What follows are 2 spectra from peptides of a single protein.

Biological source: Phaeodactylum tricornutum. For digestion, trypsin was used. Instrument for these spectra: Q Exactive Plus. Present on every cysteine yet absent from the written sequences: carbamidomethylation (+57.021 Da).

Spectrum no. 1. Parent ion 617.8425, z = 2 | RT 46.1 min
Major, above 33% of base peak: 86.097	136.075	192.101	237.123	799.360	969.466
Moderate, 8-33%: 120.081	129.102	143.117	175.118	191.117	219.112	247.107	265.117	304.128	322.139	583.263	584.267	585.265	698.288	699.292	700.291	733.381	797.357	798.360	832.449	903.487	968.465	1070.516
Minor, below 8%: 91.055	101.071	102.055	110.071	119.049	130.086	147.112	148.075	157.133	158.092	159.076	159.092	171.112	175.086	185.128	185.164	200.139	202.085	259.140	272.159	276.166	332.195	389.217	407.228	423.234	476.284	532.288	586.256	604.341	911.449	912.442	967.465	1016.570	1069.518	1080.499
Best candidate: FALAVEQVTTR (0.99)
Peaks accounted for:
86.097	L/I immonium
120.081	F immonium
219.112	b2
175.118	y1
832.449	y7
733.381	y6
903.487	y8
191.117	a2
332.195	b3
604.341	y5
1016.570	y9
276.166	y2
101.071	Q immonium
102.055	E immonium
259.140	y2-NH3
158.092	y1-NH3
476.284	y4
Another precursor seems to contribute: YTGIVDCFTR/2 at m/z 616.29, with b2 265.117, b3 322.139, y3 423.234, y4 583.263, y5 698.288, y6 797.357, y8 967.465

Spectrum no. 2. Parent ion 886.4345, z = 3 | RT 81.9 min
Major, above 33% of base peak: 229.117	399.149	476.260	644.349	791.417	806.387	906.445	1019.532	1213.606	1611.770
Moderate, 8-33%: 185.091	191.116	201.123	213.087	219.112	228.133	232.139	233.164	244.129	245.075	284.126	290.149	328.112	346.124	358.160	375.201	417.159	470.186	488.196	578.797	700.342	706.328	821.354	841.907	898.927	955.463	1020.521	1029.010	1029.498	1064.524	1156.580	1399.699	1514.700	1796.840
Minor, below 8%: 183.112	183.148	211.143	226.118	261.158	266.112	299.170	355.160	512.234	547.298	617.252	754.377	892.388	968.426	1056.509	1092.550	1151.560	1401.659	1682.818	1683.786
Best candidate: IDETAAFLNAPDWGHLDFPAPFGR (0.99)
Peaks accounted for:
791.417	y7
806.387	y14++
644.349	y6
1611.770	y14
229.117	b2
1213.606	y11
906.445	y8
476.260	y4
1019.532	y9
328.112	int(DET-H2O)
1399.699	y12
201.123	a2
245.075	int(DE)
1156.580	y10
346.124	int(DET)
841.907	y15++
700.342	y12++
213.087	int(PD)
228.133	int(LN)
375.201	int(FLN)
417.159	int(DETA)
284.126	int(APD)
244.129	int(TAA)
955.463	y17++
898.927	y16++
1029.498	b10-NH3
358.160	b3
290.149	int(AAF)
219.112	int(AF)
578.797	y10++
706.328	int(PDWGHL)
1514.700	y13
233.164	int(FL-CO)
1796.840	y16
232.139	y2
191.116	int(AF-CO)
1064.524	y19++
185.091	int(PD-CO)
1029.010	y18++
261.158	int(FL)
299.170	int(LNA)
547.298	y5
1682.818	y15
512.234	b5-H2O
226.118	int(TAA-H2O)

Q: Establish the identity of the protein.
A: ATP-citrate synthase (PTTT1_LOCUS11645, A0A8J9S2J9).

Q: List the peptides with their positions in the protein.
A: IDETAAFLNAPDWGHLDFPAPFGR (226-249), FALAVEQVTTR (992-1002).

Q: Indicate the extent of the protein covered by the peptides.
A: Of 1082 residues, they cover 35 (3%).